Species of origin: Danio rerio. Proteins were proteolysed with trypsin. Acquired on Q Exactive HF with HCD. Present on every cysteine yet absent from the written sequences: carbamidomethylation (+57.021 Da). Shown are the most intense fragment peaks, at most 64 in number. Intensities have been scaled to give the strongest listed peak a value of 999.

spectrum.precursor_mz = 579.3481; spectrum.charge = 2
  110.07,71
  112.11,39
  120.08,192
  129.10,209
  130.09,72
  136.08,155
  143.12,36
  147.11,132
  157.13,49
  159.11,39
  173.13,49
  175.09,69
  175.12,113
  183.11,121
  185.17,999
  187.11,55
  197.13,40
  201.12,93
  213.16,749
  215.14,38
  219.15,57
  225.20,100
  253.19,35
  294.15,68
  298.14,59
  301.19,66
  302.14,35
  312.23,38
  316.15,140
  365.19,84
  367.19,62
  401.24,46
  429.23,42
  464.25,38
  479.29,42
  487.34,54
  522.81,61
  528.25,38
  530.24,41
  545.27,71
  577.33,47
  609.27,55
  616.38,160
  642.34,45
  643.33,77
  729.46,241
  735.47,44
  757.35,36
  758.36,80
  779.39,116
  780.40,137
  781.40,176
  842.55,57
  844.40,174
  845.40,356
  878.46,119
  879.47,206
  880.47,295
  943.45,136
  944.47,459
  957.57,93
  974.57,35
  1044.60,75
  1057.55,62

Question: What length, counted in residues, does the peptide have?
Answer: It contains 10 residues.

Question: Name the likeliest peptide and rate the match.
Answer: LSDIIEAIKR 99%

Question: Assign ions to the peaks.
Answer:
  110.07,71 [?]
  112.11,39 [?]
  120.08,192 [?]
  129.10,209 [?]
  130.09,72 [?]
  136.08,155 [?]
  143.12,36 [?]
  147.11,132 [?]
  157.13,49 [?]
  159.11,39 [?]
  173.13,49 [a2]
  175.09,69 [?]
  175.12,113 [y1]
  183.11,121 [b2-H2O]
  185.17,999 [?]
  187.11,55 [?]
  197.13,40 [?]
  201.12,93 [b2]
  213.16,749 [?]
  215.14,38 [?]
  219.15,57 [?]
  225.20,100 [?]
  253.19,35 [?]
  294.15,68 [?]
  298.14,59 [b3-H2O]
  301.19,66 [?]
  302.14,35 [?]
  312.23,38 [?]
  316.15,140 [b3]
  365.19,84 [?]
  367.19,62 [?]
  401.24,46 [a4]
  429.23,42 [b4]
  464.25,38 [?]
  479.29,42 [y8(2+)]
  487.34,54 [y4]
  522.81,61 [y9(2+)]
  528.25,38 [?]
  530.24,41 [?]
  545.27,71 [?]
  577.33,47 [?]
  609.27,55 [?]
  616.38,160 [y5]
  642.34,45 [?]
  643.33,77 [?]
  729.46,241 [y6]
  735.47,44 [?]
  757.35,36 [?]
  758.36,80 [?]
  779.39,116 [?]
  780.40,137 [?]
  781.40,176 [?]
  842.55,57 [y7]
  844.40,174 [?]
  845.40,356 [?]
  878.46,119 [?]
  879.47,206 [?]
  880.47,295 [?]
  943.45,136 [?]
  944.47,459 [?]
  957.57,93 [y8]
  974.57,35 [?]
  1044.60,75 [y9]
  1057.55,62 [?]

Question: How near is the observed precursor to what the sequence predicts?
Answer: m/z (calc) = 579.3481; error = +0.1 ppm.

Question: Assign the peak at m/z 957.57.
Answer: m/z: 957.57 | Ion: y8 | Description: the last 8 residues (DIIEAIKR), charge 1+